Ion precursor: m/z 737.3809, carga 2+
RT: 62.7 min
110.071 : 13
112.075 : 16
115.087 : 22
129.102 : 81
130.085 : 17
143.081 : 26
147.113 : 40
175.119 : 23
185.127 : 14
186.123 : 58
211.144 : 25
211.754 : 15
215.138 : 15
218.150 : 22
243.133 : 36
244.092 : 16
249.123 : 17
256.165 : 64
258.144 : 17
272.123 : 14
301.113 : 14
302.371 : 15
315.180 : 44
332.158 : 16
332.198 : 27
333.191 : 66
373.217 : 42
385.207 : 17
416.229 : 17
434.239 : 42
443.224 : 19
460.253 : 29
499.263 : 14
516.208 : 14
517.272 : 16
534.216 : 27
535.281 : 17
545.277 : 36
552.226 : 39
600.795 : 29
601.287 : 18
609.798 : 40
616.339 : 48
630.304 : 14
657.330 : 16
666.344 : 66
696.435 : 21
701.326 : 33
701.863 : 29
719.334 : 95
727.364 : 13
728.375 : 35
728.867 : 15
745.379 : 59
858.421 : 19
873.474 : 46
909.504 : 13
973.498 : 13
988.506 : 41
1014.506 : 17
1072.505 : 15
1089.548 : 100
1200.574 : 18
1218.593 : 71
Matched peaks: 147.113 (y1+), 218.150 (y2+), 332.198 (y3+), 460.253 (y4+), 616.339 (y6+), 745.379 (y7+), 873.474 (y8+), 988.506 (y9+), 1089.548 (y10+), 545.277 (y10++), 1218.593 (y11+), 609.798 (y11++), 666.344 (y12++), 701.863 (y13++), 143.081 (b2+), 256.165 (b3+), 385.207 (b4+), 601.287 (b6+), 858.421 (b8+), 1014.506 (b10+), 129.102 (y1-H2O+), 130.085 (y1-NH3+), 443.224 (y4-NH3+), 727.364 (y7-H2O+), 1200.574 (y11-H2O+), 600.795 (y11-H2O++), 657.330 (y12-H2O++), 115.087 (a2+), 728.375 (precursor-H2O++), 728.867 (precursor-NH3++), 185.127 (internal AI), 215.138 (internal IE-CO), 243.133 (internal IE), 258.144 (internal KE)
Shortlist:
- AAIETDKEGVQNAK, probability 99%
Modified residues: none; Elemental formula: C61H104N18O24; Error: +0.1 ppm; Matched intensity: 60%; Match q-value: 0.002; From protein: Hexokinase-1 (Hk1, P17710); Observed mass: 1472.747 Da; Specificity: one end was not made by the enzyme

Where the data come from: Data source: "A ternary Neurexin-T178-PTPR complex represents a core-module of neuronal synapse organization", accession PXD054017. Species listed for the study: Mus musculus and Rattus norvegicus. The protease used was trypsin. Fragmentation = HCD.